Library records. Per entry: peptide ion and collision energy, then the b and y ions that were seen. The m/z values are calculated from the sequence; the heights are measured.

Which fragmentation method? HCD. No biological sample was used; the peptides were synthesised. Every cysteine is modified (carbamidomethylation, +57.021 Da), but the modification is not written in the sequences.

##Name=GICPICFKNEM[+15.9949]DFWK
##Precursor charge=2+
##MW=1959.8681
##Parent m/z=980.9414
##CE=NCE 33
147.113 ... 447 = y1
171.113 ... 326 = b2
331.143 ... 999 = b3
333.192 ... 847 = y2
428.196 ... 180 = b4
480.261 ... 429 = y3
541.280 ... 135 = b5
595.287 ... 201 = y4
701.311 ... 99 = b6
710.805 ... 335 = y10^2
742.323 ... 159 = y5
767.347 ... 136 = y11^2
815.873 ... 639 = y12^2
871.365 ... 153 = y6
895.889 ... 417 = y13^2
985.408 ... 305 = y7
1113.503 ... 174 = y8
1260.572 ... 265 = y9
1420.602 ... 450 = y10
1533.687 ... 101 = y11
1630.739 ... 268 = y12

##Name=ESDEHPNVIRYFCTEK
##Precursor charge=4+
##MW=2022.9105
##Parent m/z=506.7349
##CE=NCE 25
147.113 ... 49 = y1
377.203 ... 11 = y3
476.243 ... 283 = y11^3
502.237 ... 157 = y7^2
521.929 ... 244 = y12^3
558.779 ... 220 = y8^2
564.944 ... 288 = y13^3
603.286 ... 999 = y14^3
608.313 ... 85 = y9^2
632.297 ... 352 = y15^3
665.335 ... 41 = y10^2
670.815 ... 37 = b11^2
713.861 ... 366 = y11^2
782.390 ... 19 = y12^2

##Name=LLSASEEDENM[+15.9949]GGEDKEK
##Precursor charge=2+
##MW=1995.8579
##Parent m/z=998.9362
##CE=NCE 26
227.175 ... 256 = b2
314.207 ... 89 = b3
385.245 ... 77 = b4
404.250 ... 256 = y3
519.277 ... 186 = y4
762.363 ... 164 = y7
806.818 ... 226 = y14^2
842.336 ... 143 = y15^2
845.389 ... 179 = b8
885.852 ... 999 = y16^2
909.398 ... 86 = y8
925.883 ... 108 = b17^2
942.394 ... 185 = y17^2
1023.441 ... 120 = y9
1088.474 ... 105 = b10
1152.484 ... 179 = y10
1267.511 ... 220 = y11
1396.553 ... 207 = y12
1525.596 ... 99 = y13
1612.628 ... 208 = y14
1770.697 ... 95 = y16

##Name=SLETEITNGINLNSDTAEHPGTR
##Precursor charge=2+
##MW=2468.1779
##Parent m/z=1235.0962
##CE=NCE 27
175.119 ... 75 = y1
201.123 ... 46 = b2
330.166 ... 54 = b3
333.188 ... 50 = y3
430.241 ... 999 = y4
560.256 ... 165 = b5
567.300 ... 339 = y5
673.340 ... 86 = b6
696.342 ... 103 = y6
767.379 ... 73 = y7
774.388 ... 50 = b7
868.427 ... 178 = y8
898.930 ... 46 = y17^2
945.452 ... 89 = b9
955.472 ... 81 = y18^2
983.454 ... 72 = y9
1020.479 ... 32 = b19^2
1058.536 ... 80 = b10
1070.486 ... 83 = y10
1184.529 ... 186 = y11
1285.663 ... 68 = b12
1297.613 ... 109 = y12
1411.656 ... 224 = y13
1581.762 ... 66 = y15
1695.804 ... 47 = y16
1796.852 ... 77 = y17

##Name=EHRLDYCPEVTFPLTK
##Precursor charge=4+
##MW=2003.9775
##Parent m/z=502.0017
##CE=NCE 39
147.113 ... 917 = y1
229.652 ... 133 = y4^2
248.160 ... 554 = y2
267.109 ... 72 = b2
326.164 ... 167 = b5^2
361.245 ... 191 = y3
407.696 ... 202 = b6^2
458.297 ... 999 = y4
487.711 ... 433 = b7^2
580.299 ... 80 = y14^3
600.759 ... 170 = b9^2
605.366 ... 212 = y5
651.321 ... 364 = b5
706.413 ... 256 = y6
805.482 ... 279 = y7
814.384 ... 249 = b6
974.415 ... 218 = b7
1200.510 ... 67 = b9

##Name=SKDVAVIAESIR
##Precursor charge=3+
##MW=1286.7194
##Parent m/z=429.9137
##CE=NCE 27
175.119 ... 77 = y1
188.121 ... 2 = y3^2
216.134 ... 29 = b2
251.137 ... 9 = b5^2
252.642 ... 3 = y4^2
288.161 ... 38 = y5^2
288.203 ... 30 = y2
300.671 ... 14 = b6^2
331.161 ... 50 = b3
344.703 ... 55 = y6^2
357.213 ... 30 = b7^2
375.235 ... 281 = y3
392.732 ... 5 = b8^2
429.756 ... 5 = y8^2
430.230 ... 96 = b4
457.253 ... 2 = b9^2
501.267 ... 279 = b5
504.278 ... 499 = y4
557.311 ... 34 = b11^2
575.315 ... 999 = y5
600.335 ... 565 = b6
688.399 ... 218 = y6
713.419 ... 87 = b7
784.456 ... 12 = b8
787.467 ... 14 = y7
858.504 ... 1 = y8

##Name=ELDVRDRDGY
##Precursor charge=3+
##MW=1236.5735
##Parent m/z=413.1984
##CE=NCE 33
182.081 ... 208 = y1
239.103 ... 28 = y2
391.183 ... 133 = y6^2
440.717 ... 999 = y7^2
442.733 ... 19 = b7^2
498.231 ... 954 = y8^2
510.231 ... 49 = y4
554.773 ... 127 = y9^2
625.258 ... 91 = y5

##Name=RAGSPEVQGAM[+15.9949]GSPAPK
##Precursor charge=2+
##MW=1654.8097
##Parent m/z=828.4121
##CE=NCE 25
147.113 ... 22 = y1
244.166 ... 999 = y2
315.203 ... 31 = y3
372.199 ... 77 = b4
412.255 ... 477 = y4
477.244 ... 23 = b10^2
499.287 ... 53 = y5
556.309 ... 82 = y6
598.294 ... 112 = b6
622.788 ... 136 = b13^2
671.314 ... 58 = b14^2
697.363 ... 124 = b7
703.344 ... 73 = y7
706.833 ... 205 = b15^2
755.359 ... 34 = b16^2
825.421 ... 167 = b8
831.403 ... 76 = y9
882.443 ... 35 = b9
953.480 ... 94 = b10
959.461 ... 86 = y10
1058.530 ... 73 = y11
1100.515 ... 87 = b11
1157.537 ... 54 = b12
1244.569 ... 446 = b13
1284.625 ... 54 = y13
1412.659 ... 679 = b15

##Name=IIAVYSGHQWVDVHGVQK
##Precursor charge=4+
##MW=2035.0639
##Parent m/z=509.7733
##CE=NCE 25
147.113 ... 65 = y1
227.175 ... 302 = b2
298.213 ... 76 = b3
334.198 ... 213 = y6^2
391.711 ... 27 = y7^2
431.261 ... 76 = y4
492.916 ... 28 = y13^3
547.271 ... 460 = y14^3
568.320 ... 71 = y5
580.294 ... 287 = y15^3
598.315 ... 69 = y10^2
603.973 ... 999 = y16^3
641.667 ... 170 = y17^3
666.844 ... 50 = y11^2
667.389 ... 20 = y6
695.355 ... 105 = y12^2
738.871 ... 357 = y13^2
782.416 ... 78 = y7
820.402 ... 935 = y14^2
869.937 ... 131 = y15^2
881.484 ... 22 = y8
905.455 ... 33 = y16^2
1067.563 ... 27 = y9

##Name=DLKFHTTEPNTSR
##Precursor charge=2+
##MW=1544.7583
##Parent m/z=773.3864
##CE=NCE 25
175.119 ... 151 = y1
357.213 ... 175 = b3
504.282 ... 372 = b4
574.294 ... 432 = y5
595.283 ... 324 = y10^2
641.341 ... 313 = b5
659.331 ... 550 = y11^2
703.337 ... 169 = y6
715.873 ... 729 = y12^2
742.388 ... 464 = b6
804.385 ... 448 = y7
905.432 ... 572 = y8
972.479 ... 346 = b8
1042.491 ... 999 = y9
1189.560 ... 486 = y10
1371.654 ... 181 = b12

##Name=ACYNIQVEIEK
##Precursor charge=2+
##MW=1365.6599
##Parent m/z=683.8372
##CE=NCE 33
147.113 ... 109 = y1
232.075 ... 999 = b2
276.155 ... 203 = y2
389.239 ... 221 = y3
395.138 ... 101 = b3
509.181 ... 112 = b4
518.282 ... 350 = y4
617.350 ... 340 = y5
622.265 ... 90 = b5
648.319 ... 12 = y10^2
745.409 ... 464 = y6
750.324 ... 7 = b6
858.493 ... 332 = y7
972.536 ... 460 = y8
1135.599 ... 589 = y9

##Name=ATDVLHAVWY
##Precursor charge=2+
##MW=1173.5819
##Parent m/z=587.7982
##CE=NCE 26
173.092 ... 100 = b2
182.081 ... 497 = y1
288.119 ... 47 = b3
354.687 ... 6 = b7^2
368.160 ... 368 = y2
387.187 ... 28 = b4
404.222 ... 12 = b8^2
497.261 ... 93 = b9^2
500.271 ... 13 = b5
637.330 ... 60 = b6
675.325 ... 43 = y5
708.367 ... 219 = b7
788.409 ... 64 = y6
807.436 ... 999 = b8
887.477 ... 31 = y7
993.515 ... 445 = b9
1002.504 ... 179 = y8
1103.552 ... 21 = y9